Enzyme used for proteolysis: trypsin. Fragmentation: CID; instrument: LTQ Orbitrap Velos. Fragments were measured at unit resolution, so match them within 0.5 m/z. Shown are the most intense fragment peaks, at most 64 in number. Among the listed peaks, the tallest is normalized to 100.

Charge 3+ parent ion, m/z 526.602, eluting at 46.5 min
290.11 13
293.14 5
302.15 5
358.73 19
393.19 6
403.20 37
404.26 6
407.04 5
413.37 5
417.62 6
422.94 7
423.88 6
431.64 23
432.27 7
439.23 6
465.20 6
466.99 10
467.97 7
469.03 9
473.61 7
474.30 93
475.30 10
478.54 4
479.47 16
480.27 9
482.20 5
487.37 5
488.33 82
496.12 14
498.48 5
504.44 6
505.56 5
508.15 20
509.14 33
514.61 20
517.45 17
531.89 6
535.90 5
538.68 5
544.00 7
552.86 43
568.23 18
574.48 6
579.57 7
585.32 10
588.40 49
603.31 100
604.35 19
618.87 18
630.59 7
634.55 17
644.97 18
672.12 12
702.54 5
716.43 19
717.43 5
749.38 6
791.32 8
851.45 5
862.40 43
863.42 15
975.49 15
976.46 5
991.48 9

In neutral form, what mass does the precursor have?
M = (m/z − 1.00728) × 3 = 1576.784 Da.

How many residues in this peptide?
Peptide length = 13 residues.

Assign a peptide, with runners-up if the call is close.
LNRYDEAIEALDR
Estimated probability: 99%

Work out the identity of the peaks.
y5	603.31
y4	474.30
b8^2+	488.33
b10^2+	588.40
b7	862.40
b9^2+	552.86
y3	403.20
b7^2+	431.64
y6^2+	358.73
y5 13C	604.35
y6	716.43
b11^2+	644.97
b8-H2O^2+	479.47
b7 13C	863.42
b8	975.49
y2	290.11
y5-H2O	585.32
y4 13C	475.30
b6	791.32
y3 13C	404.26
y6 13C	717.43
b12^2+	702.54
b8 13C	976.46
y5^2+	302.15